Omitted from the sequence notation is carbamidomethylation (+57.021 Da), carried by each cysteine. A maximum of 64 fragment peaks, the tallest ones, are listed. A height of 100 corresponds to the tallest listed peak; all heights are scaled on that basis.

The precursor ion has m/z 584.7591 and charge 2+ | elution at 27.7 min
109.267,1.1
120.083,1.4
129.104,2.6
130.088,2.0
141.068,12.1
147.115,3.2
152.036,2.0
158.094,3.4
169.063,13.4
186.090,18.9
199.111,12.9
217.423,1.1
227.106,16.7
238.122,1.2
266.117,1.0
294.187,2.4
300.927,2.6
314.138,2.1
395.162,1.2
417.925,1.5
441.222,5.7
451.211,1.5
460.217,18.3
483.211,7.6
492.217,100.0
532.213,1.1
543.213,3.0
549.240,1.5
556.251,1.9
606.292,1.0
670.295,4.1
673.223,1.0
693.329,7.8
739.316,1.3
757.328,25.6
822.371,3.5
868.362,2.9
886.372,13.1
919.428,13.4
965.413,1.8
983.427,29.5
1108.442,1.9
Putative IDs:
1. ANPESNDM[Oxidation]FK | 0.99
Mods: oxidation on M8; Intensity explained: 92%; Cleavages seen: 9 of 9; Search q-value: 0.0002; Protein match: UPF0342 protein RAK27_15575 (RAK27_15575, A0AAW9JTA1); Protein's organism: Carnobacterium maltaromaticum; Neutral mass: 1167.504 Da; Order not shown by the fragments: none
Assigned peaks: 492.22 [y8++] | 983.43 [y8] | 757.33 [y6] | 186.09 [b2] | 460.22 [y8-CH4SO++] | 227.11 [internal-PE] | 919.43 [y8-CH4SO] | 169.06 [b2-NH3] | 886.37 [y7] | 199.11 [internal-PE-CO] | 693.33 [y6-CH4SO] | 483.21 [y8-H2O++] | 441.22 [y3] | 670.30 [y5] | 822.37 [y7-CH4SO] | 158.09 [a2] | 147.12 [y1] | 543.21 [internal-PESND] | 868.36 [y7-H2O] | 129.10 [y1-H2O] | 294.19 [y2] | 314.14 [internal-PES] | 130.09 [y1-NH3] | 556.25 [y4] | 965.41 [y8-H2O] | 549.24 [y9++] | 120.08 [imm F] | 739.32 [y6-H2O] | 395.16 [b4-NH3] | 606.29 [y5-CH4SO] | 266.12 [b3-NH3]

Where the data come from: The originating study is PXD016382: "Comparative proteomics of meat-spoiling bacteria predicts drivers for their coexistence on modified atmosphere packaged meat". Digested with trypsin. Recorded with HCD fragmentation (instrument: Q Exactive HF-X).